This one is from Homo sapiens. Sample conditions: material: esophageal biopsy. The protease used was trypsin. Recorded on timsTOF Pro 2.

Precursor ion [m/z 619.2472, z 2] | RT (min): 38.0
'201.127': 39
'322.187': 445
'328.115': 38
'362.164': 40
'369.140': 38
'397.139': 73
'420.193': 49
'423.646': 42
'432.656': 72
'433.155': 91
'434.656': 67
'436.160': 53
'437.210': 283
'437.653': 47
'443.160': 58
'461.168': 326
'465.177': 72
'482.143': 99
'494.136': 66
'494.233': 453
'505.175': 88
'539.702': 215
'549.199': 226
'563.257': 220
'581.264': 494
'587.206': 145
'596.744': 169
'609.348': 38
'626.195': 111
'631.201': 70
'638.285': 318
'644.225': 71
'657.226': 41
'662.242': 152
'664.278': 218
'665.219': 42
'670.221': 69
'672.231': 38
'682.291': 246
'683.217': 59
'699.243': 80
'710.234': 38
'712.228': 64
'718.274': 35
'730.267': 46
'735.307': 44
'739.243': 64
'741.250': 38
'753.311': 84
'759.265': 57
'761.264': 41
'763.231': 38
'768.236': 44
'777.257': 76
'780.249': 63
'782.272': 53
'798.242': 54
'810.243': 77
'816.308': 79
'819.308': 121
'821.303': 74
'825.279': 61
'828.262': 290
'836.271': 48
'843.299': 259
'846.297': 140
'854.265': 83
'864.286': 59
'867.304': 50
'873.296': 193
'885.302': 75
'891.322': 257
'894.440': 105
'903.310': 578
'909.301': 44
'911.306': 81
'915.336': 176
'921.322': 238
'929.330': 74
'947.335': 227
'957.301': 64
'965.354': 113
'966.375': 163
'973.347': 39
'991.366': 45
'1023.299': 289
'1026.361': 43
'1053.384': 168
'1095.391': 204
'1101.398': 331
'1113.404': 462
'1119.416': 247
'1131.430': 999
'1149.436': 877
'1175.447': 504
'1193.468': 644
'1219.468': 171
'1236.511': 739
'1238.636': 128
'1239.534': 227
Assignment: DITSDTSGDFR, carrying an aluminium ion in place of three protons (+23.958 Da) at an undetermined site, 40%
Measured neutral mass: 1236.480 Da
Labelled peaks:
- 322.187: y2
- 437.210: y3
- 494.233: y4
- 563.257: y5-H2O
- 581.264: y5
- 657.226: b6
- 821.303: y7
- 991.366: y9-H2O